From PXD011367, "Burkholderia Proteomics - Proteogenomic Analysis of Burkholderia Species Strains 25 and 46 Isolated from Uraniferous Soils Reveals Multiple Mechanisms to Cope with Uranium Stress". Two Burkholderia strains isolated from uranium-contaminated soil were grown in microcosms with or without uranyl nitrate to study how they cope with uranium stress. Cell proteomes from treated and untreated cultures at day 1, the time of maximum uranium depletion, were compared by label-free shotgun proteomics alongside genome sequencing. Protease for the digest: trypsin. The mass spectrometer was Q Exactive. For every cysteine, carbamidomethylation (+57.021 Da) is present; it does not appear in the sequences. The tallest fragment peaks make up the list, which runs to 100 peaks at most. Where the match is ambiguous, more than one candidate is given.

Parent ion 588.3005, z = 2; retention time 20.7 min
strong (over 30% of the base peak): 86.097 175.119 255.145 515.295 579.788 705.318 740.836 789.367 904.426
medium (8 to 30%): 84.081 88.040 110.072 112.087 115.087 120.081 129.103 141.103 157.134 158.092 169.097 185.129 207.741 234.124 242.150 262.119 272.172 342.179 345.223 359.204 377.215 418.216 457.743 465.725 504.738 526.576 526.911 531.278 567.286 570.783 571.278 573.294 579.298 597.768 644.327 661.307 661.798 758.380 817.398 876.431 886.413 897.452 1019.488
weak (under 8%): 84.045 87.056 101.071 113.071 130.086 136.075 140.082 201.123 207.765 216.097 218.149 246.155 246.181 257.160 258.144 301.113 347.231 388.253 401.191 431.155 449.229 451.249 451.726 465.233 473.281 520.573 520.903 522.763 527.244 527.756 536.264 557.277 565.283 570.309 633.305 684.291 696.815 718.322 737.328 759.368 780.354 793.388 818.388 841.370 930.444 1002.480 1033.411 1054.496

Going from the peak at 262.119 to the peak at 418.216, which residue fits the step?
A gap of 156.097 fits arginine (R), residue mass 156.101.

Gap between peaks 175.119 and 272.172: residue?
The step is 97.053; proline (P) has residue mass 97.053 and matches it.

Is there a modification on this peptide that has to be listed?
No modifications to list.

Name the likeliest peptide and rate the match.
NFRNEGVSPR
Match confidence: 0.99
Close rivals: none in contention

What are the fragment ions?
immonium E-H2O	84.045
a1	87.056
immonium R-NH3	112.087
immonium F	120.081
y1-NH3	158.092
y1	175.119
a2	234.124
y2-NH3	255.145
b2	262.119
y2	272.172
int. NEG	301.113
y3-NH3	342.179
y3	359.204
b3-NH3	401.191
b3	418.216
y8-NH3^2	449.229
y8^2	457.743
y5	515.295
y9-NH3^2	522.763
y9^2	531.278
prec-H2O^2	579.298
prec-NH3^2	579.788
b5	661.307
b6	718.322
y7	758.380
b7	817.398
a8	876.431
b8-H2O	886.413
y8-NH3	897.452
b8	904.426

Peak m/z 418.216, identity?
The ion at m/z 418.216 is b3, corresponding to the first 3 residues (NFR), charge 1+.